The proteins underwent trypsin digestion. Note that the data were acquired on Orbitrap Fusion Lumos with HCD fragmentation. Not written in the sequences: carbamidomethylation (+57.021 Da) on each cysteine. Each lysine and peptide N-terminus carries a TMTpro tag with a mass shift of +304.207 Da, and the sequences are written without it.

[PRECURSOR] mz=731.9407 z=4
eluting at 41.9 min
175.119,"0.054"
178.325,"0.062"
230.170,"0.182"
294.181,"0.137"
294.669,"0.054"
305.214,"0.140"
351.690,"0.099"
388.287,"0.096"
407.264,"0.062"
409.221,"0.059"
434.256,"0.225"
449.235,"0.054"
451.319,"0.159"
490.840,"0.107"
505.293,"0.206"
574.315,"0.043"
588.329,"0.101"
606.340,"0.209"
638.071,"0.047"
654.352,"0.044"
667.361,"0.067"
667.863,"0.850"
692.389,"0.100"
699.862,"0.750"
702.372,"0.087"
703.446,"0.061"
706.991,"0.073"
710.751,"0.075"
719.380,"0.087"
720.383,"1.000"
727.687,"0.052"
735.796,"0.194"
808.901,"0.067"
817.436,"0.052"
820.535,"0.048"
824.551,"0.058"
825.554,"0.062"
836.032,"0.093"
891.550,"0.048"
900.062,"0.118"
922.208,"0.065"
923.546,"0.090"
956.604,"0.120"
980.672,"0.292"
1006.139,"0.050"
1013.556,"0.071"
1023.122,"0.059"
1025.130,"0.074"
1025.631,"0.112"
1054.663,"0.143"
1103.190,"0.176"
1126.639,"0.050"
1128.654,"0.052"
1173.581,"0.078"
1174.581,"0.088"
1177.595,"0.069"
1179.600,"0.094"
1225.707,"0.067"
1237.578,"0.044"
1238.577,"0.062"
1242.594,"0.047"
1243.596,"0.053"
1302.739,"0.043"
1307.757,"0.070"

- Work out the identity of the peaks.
  y1 +K 451.319; y3 +PK 980.672; y3^2 490.840; y4^2 +K 706.991; y6^2 +EE 836.032; y7^2 +Q 900.062; y8^2 +I 956.604; y8^3 638.071; y9^2 +V 1006.139; y10^2 +P 1054.663; y10^3 703.446; y11^2 +P 1103.190; y11^3 735.796; b1 +E 434.256; b2 +A 505.293; b3 +T 606.340; b4 +N 720.383; b5 +P 817.436; b7 +PV 1013.556; b8 +I 1126.639; y7-NH3^2 891.550; b3-H2O 588.329; b4-H2O 702.372; a4 692.389; p-NH3^4 727.687; internal PPV 294.181; internal PPVI 407.264; cleaved tag 305.214

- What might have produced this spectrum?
  EATNPPVIQEEKPKK
Posterior probability: 99%

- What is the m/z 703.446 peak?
  The peak at m/z 703.446 comes from y10^3, that is, the last 10 residues (PVIQEEKPKK), charge 3+.

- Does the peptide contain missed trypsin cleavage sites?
  Cleavage did not occur after K14; the total is 1.

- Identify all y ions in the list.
  y1, y3, y4, y6, y7, y8, y9, y10 and y11.